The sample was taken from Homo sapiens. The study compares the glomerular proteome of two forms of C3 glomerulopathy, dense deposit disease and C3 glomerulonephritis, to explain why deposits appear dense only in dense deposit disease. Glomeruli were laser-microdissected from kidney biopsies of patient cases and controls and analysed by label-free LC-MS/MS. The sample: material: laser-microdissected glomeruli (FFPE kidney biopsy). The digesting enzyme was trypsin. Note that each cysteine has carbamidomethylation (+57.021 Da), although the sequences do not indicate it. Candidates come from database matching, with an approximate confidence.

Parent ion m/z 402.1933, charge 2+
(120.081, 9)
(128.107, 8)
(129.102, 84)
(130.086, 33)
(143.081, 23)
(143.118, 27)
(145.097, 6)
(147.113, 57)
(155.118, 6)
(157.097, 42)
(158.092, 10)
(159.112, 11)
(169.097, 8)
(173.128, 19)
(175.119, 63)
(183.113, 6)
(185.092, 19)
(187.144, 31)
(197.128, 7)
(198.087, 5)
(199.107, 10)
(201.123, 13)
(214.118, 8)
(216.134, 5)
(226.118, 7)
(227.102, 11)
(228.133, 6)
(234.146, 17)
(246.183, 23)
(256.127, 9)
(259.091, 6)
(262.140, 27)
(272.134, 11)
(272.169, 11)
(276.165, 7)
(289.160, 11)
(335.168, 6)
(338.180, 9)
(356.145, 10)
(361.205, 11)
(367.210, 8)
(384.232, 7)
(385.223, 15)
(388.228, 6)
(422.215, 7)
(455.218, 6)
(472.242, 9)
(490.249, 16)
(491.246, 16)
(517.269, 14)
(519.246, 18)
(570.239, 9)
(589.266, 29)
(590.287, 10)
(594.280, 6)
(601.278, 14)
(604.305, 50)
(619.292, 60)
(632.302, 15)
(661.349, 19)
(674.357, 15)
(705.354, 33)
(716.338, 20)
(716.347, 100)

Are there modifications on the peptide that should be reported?
No, none.

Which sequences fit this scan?
SPEEVDK [very strong, 99%]

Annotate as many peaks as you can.
* 129.102 = y1-H2O+
* 130.086 = y1-NH3+
* 147.113 = y1+
* 157.097 = a2+
* 185.092 = b2+
* 262.140 = y2+
* 356.145 = int. PEE
* 361.205 = y3+
* 472.242 = y4-H2O+
* 490.249 = y4+
* 570.239 = int. PEEVD
* 601.278 = y5-H2O+
* 619.292 = y5+
* 716.347 = y6+

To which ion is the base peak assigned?
The ion at m/z 716.347 is y6+, corresponding to the last 6 residues (PEEVDK), charge 1+.

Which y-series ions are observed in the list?
y1, y2, y3, y4, y5 and y6.

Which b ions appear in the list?
b2.

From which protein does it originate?
Nestin (NES, P48681), residues 905 to 911.